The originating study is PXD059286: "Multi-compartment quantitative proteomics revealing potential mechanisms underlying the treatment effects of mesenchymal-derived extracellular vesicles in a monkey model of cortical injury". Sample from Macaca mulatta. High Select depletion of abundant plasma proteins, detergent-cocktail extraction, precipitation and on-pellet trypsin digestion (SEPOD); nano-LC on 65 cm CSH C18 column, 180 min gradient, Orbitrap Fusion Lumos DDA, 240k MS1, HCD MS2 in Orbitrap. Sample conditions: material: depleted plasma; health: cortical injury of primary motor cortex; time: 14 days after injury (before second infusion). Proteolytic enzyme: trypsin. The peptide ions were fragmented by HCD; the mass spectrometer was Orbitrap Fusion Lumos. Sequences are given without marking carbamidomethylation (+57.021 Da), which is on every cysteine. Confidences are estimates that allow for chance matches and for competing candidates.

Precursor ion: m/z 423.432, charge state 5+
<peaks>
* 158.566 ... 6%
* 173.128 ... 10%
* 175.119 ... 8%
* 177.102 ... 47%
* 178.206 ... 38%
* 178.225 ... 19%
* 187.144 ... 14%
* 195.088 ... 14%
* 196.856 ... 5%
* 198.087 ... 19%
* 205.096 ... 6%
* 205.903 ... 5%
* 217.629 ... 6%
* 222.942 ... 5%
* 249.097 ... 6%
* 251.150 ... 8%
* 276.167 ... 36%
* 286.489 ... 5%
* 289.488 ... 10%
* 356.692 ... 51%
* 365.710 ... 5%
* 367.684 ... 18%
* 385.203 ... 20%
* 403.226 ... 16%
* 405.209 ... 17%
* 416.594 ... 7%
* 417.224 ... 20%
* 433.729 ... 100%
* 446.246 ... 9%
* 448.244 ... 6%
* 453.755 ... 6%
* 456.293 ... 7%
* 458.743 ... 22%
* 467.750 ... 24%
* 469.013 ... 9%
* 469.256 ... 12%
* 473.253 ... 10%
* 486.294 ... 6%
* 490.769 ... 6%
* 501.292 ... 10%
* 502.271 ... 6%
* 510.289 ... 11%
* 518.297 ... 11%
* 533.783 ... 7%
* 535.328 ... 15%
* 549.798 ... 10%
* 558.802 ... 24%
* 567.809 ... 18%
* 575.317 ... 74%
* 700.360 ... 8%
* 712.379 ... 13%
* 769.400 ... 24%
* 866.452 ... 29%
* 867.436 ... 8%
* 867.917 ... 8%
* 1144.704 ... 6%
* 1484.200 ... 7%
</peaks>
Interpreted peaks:
175.119  y1
276.167  y2
405.209  y3
518.297  y4
575.317  y5
712.379  y6
356.692  y6(2+)
769.400  y7
385.203  y7(2+)
866.452  y8
433.729  y8(2+)
289.488  y8(3+)
533.783  y10(2+)
473.253  y13(3+)
205.096  b2
417.224  b7(2+)
467.750  b8(2+)
567.809  b10(2+)
458.743  b8-H2O(2+)
558.802  b10-H2O(2+)
177.102  a2
195.088  internal-GH
251.150  internal-HL
501.292  internal-HLLH
Leading candidate: GFQHLLHTISLPGHGLETR
Conf.: 99%
Matched intensity: 65%; Bond coverage: 14 of 18; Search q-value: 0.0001; Precursor neutral mass: 2112.124 Da; Stretches of unproven order: G1-F2, Q3-L6